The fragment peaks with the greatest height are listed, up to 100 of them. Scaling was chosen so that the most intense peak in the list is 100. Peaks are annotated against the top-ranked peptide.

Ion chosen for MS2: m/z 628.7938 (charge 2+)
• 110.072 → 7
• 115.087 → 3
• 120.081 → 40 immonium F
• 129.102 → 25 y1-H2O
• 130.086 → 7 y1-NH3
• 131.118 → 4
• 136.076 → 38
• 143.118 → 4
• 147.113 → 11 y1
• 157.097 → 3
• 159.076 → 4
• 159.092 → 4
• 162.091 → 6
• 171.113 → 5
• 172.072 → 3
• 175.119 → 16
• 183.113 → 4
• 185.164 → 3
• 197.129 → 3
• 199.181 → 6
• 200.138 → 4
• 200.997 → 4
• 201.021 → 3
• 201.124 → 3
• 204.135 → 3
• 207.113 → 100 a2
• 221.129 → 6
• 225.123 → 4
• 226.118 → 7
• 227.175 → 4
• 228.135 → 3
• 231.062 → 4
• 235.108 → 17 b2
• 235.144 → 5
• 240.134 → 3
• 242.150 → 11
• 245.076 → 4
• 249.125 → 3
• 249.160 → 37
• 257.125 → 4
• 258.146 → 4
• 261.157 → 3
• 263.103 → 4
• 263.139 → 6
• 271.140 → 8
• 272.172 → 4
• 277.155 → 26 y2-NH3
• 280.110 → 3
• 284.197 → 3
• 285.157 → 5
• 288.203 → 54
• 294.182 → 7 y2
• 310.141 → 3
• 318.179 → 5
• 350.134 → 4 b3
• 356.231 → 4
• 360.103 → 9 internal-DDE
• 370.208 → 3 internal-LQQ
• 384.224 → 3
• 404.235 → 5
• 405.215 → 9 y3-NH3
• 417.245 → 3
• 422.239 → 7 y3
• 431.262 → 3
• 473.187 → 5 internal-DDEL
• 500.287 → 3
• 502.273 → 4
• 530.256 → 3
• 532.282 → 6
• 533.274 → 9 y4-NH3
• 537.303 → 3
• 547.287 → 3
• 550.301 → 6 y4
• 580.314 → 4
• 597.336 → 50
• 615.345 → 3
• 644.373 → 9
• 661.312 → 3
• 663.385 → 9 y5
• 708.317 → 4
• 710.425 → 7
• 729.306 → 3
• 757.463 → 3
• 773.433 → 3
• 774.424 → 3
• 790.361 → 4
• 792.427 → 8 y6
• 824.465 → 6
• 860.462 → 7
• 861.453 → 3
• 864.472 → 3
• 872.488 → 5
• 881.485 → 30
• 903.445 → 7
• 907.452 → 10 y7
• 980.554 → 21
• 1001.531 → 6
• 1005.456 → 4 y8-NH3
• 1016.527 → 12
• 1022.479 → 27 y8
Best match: SFDDELQQFK [high, 99%]
Modifications: none; Formula: C56H81N13O20; Theoretical neutral mass: 1255.5721 Da; Mass error: +0.8 ppm; Share of listed intensity explained: 38%; Bond coverage: 8 of 9; Source protein: Hsp90 co-chaperone Cdc37 (GEV33_008825, A0A8J6H8E3); Protein positions: 251-260; Organism: Tenebrio molitor
Likely also present: IYVGNLPPDIR (2+), giving y1 175.119, y2 288.203, b5 547.287, y5 597.336, y6 710.425, y7 824.465, y8 881.485, y9 980.554

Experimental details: Organism(s): Tenebrio molitor. Sample details: material: ovary; time: 1 days post-eclosion. Enzyme: trypsin. MS/MS on Q Exactive HF, fragmentation by HCD.